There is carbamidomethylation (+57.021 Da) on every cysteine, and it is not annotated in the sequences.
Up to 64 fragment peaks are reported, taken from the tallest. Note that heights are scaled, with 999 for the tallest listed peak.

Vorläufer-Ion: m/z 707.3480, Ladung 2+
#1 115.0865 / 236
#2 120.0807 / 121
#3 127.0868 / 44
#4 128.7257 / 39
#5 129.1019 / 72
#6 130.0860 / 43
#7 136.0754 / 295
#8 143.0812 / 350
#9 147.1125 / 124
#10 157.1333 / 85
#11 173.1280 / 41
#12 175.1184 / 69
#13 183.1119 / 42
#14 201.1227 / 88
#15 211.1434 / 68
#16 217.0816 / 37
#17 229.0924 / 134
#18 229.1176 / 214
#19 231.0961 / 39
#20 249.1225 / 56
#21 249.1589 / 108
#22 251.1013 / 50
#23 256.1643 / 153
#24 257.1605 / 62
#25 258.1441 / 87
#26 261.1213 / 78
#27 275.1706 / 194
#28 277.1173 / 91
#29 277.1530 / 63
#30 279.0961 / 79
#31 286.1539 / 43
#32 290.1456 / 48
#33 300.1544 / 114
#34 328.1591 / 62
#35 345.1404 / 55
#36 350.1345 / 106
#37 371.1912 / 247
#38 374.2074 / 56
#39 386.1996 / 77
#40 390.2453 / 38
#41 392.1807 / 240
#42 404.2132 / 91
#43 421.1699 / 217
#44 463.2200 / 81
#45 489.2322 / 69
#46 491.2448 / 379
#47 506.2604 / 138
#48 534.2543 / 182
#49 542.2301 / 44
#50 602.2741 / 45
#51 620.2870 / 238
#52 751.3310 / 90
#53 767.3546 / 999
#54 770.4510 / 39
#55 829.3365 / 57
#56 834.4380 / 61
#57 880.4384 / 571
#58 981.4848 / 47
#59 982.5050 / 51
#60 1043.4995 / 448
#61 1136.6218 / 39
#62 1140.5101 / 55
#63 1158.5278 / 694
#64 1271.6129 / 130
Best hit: AAIDYIFESEQK
Probability correct: 0.99
Runners-up: none found
Mods: none; Chemical formula: C64H96N14O22; Monoisotopic mass: 1412.6824 Da; Precursor error: -0.6 ppm; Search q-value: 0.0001; Neutral mass: 1412.681 Da; Order taken from the database: none
Peaks accounted for:
m/z 115.0865: a2
m/z 120.0807: immonium F
m/z 129.1019: y1-18
m/z 130.0860: y1-17
m/z 136.0754: immonium Y
m/z 143.0812: b2
m/z 147.1125: y1
m/z 201.1227: int ID-28
m/z 217.0816: int ES
m/z 229.1176: int ID
m/z 249.1225: int FE-28
m/z 249.1589: int YI-28
m/z 251.1013: int DY-28
m/z 256.1643: b3
m/z 257.1605: y2-18
m/z 258.1441: y2-17
m/z 275.1706: y2
m/z 277.1173: int FE
m/z 277.1530: int YI
m/z 279.0961: int DY
m/z 300.1544: int AID
m/z 345.1404: int SEQ
m/z 371.1912: b4
m/z 386.1996: y3-18
m/z 392.1807: int IDY
m/z 404.2132: y3
m/z 463.2200: int AIDY
m/z 491.2448: y4
m/z 506.2604: a5
m/z 534.2543: b5
m/z 602.2741: y5-18
m/z 620.2870: y5
m/z 767.3546: y6
m/z 880.4384: y7
m/z 1043.4995: y8
m/z 1140.5101: y9-18
m/z 1158.5278: y9
m/z 1271.6129: y10

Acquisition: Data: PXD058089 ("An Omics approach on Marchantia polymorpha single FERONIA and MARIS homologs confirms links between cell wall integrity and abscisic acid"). Taxon: Marchantia polymorpha. Experimental condition: run type: fraction series; material: thallus with rhizoids; pooled conditions: Tak-1, Tak-2, Mpfer-1, Mpmri-1; extract: strong cation exchange fractionation; fraction: SCX fraction 7. The protease used was trypsin. Instrument = Q Exactive Plus; fragmentation = HCD.